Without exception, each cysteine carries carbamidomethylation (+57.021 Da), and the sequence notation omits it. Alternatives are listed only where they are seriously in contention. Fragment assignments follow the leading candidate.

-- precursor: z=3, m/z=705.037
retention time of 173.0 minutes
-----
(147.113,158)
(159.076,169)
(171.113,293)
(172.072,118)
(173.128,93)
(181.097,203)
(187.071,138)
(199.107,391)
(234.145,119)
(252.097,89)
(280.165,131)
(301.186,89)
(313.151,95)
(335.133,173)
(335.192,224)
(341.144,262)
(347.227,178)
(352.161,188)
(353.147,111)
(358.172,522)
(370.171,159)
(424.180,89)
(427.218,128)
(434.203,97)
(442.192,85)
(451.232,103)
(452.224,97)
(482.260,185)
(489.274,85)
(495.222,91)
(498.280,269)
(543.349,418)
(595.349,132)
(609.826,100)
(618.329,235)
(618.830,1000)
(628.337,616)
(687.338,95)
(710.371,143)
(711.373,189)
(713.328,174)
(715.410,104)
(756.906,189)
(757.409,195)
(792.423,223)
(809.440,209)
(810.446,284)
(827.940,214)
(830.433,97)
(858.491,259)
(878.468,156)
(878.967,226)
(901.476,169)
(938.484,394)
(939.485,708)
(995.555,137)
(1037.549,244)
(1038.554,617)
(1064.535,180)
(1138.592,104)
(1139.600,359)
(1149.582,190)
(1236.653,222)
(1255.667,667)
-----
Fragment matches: 147.113 is y1 +K | 347.227 is y3 +SL | 543.349 is y5 +PV | 858.491 is y8 +SEV | 995.555 is y9 +H | 498.280 is y9(2+) | 1255.667 is y11 +PY | 628.337 is y11(2+) | 756.906 is y14(2+) +SGI | 792.423 is y15(2+) +A | 827.940 is y16(2+) +A | 878.468 is y17(2+) +T | 358.172 is b3 +(carb)-DAK | 489.274 is y9-H2O(2+) | 341.144 is b3-NH3 | 442.192 is b4-NH3 | 301.186 is internal AKT | 713.328 is internal PYHSEV | 757.409 is y14(2+)+i | 878.967 is y17(2+)+i
Candidate: (carb)-DAKTAASGIPYHSEVPVSLK, probability 0.85; alternatively DAK(carb)TAASGIPYHSEVPVSLK, probability 0.10
Chemical formula: C93H149N25O31
Monoisotopic mass: 2112.0851 Da
Matched intensity: 36%
Species: Homo sapiens

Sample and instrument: Sample: Homo sapiens. Sample details: strain: LoVo. For digestion, trypsin was used. Spectra were acquired by HCD fragmentation.